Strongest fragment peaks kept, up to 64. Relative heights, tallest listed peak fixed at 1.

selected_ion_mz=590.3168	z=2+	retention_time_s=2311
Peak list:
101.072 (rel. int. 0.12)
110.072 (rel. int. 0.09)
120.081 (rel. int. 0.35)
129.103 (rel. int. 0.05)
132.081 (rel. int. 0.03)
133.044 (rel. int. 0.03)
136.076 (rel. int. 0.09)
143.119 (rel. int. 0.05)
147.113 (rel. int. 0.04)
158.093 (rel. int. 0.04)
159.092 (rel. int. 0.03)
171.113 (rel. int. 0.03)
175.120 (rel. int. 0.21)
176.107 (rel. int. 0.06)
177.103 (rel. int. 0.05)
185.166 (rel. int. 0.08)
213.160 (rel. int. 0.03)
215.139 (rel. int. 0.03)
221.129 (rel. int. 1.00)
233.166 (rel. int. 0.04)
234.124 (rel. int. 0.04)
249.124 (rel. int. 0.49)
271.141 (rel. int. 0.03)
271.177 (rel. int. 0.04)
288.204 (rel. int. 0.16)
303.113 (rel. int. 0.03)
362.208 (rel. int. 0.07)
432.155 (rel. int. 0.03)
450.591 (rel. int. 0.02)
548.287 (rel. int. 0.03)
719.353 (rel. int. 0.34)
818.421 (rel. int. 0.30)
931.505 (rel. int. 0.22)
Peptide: TFLVGNMEIR (prob. 0.99)
PTMs: none; Molecular formula: C52H86N14O15S; Theoretical neutral mass: 1178.6118 Da; Bonds covered: 6 of 9; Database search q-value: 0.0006; Protein: Cartilage intermediate layer protein (CILP, F7C2J3); Location: 739-748; Species: Equus caballus
Identified fragments:
221.129: a2
249.124: b2
120.081: imm. F
719.353: y6
818.421: y7
931.505: y8
175.120: y1
288.204: y2
185.166: int(LV-CO)
362.208: b3
271.177: y2-NH3
158.093: y1-NH3
548.287: y4
432.155: int(GNME)
303.113: int(GNM)
213.160: int(LV)
271.141: int(VGN)

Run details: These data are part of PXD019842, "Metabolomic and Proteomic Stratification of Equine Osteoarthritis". The sample was taken from Equus caballus. Experimental condition: material: synovial fluid; extract: native (no depletion). Proteolysis: trypsin. Tandem mass spectra were obtained on Q Exactive.